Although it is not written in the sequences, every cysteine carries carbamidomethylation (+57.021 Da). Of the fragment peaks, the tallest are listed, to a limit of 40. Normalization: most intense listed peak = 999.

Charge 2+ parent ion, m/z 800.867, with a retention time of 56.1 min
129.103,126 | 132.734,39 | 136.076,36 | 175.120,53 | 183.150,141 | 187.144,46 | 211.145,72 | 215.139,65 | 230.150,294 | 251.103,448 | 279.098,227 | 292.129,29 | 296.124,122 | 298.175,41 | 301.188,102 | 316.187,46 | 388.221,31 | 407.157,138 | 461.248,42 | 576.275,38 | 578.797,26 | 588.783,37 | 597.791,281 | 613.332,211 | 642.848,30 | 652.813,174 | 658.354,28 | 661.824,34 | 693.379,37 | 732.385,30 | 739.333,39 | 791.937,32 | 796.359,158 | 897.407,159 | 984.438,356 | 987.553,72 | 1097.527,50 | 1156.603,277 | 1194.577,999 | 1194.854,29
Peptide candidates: {"DYQPISTGYDTNAR": "99%"}
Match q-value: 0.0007
Protein match: small monomeric GTPase (WBGene00114928, A0A2A6CQR2)
Neutral mass: 1599.719 Da
Fragment matches:
175.120,y(1)
461.248,y(4)
576.275,y(5)
739.333,y(6)
796.359,y(7)
897.407,y(8)
984.438,y(9)
1097.527,y(10)
1194.577,y(11)
597.791,y(11)^2+
661.824,y(12)^2+
279.098,b(2)
407.157,b(3)
588.783,y(11)-18^2+
652.813,y(12)-18^2+
251.103,a(2)
183.150,internal-PI-28
211.145,internal-PI
292.129,internal-YQ
298.175,internal-PIS
136.076,imm(Y)

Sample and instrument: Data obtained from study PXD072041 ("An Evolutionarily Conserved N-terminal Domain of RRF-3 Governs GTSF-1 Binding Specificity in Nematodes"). Organisms in this study: Caenorhabditis briggsae and Pristionchus pacificus. Conditions of this sample: material: whole animals (gravid adults); genotype: wild type; treatment: IgG control (rabbit IgG); time: adult; extract: immunoprecipitation. The proteins had been digested by trypsin. Recorded with HCD fragmentation (instrument: Q Exactive Plus).